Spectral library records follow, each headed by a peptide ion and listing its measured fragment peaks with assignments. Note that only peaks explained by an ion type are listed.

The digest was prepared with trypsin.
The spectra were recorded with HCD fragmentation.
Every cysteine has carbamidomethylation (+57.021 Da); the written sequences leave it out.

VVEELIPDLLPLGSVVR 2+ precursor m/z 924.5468
(171.149 4%) = a2+,
(175.119 5%) = y1+,
(199.144 6%) = b2+,
(227.174 1%) = internal LI,
(229.118 4%) = internal VE,
(241.082 1%) = internal EE-H2O,
(243.134 3%) = internal EL,
(259.092 4%) = internal EE,
(326.172 2%) = internal IPD,
(328.186 5%) = b3+,
(342.203 4%) = internal DLL,
(354.166 3%) = internal EEL-H2O,
(356.219 1%) = internal ELI,
(358.161 6%) = internal VEE,
(372.176 9%) = internal EEL,
(429.232 1%) = a4+,
(457.227 14%) = b4+,
(471.245 16%) = internal VEEL,
(485.263 3%) = internal EELI,
(542.318 5%) = a5+,
(570.312 15%) = b5+,
(683.401 2%) = b6+,
(710.422 1%) = y7-NH3+,
(727.448 11%) = y7+,
(840.535 4%) = y8+,
(953.612 13%) = y9+,
(1068.649 3%) = y10+,
(1148.659 1%) = y11-NH3+,
(1165.693 100%) = y11+,
(1278.774 10%) = y12+,
(1391.858 2%) = y13+
P(correct): 0.99